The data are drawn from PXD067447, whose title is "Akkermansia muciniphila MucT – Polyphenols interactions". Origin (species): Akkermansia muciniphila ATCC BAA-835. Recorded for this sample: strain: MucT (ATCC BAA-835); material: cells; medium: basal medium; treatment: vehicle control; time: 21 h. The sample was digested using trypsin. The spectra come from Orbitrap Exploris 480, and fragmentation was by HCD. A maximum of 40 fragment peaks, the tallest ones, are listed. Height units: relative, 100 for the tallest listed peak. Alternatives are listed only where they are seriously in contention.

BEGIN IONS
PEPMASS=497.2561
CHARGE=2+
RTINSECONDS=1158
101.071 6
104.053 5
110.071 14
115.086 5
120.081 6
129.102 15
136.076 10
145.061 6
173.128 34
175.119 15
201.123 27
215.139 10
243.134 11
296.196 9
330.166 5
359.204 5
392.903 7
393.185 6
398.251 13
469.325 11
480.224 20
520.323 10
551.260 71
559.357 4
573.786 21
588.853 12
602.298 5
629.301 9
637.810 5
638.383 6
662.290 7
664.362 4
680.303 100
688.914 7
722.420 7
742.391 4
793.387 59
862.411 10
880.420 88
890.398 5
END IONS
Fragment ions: y1 = 175.12 | y4 = 480.22 | y5 = 551.26 | y6 = 680.30 | y7 = 793.39 | y8 = 880.42 | b2 = 201.12 | y6-H2O = 662.29 | y8-H2O = 862.41 | b3-H2O = 296.20 | a2 = 173.13 | internal-IE-CO = 215.14 | internal-IE = 243.13 | internal-SIE = 330.17 | immonium M = 104.05
Top hit: ISIEASSMR, probability 99%
Mods: none; Calculated mass: 992.4961 Da; Bond coverage: 6 of 8; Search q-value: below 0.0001; Taxon: Akkermansia muciniphila; Precursor neutral mass: 992.498 Da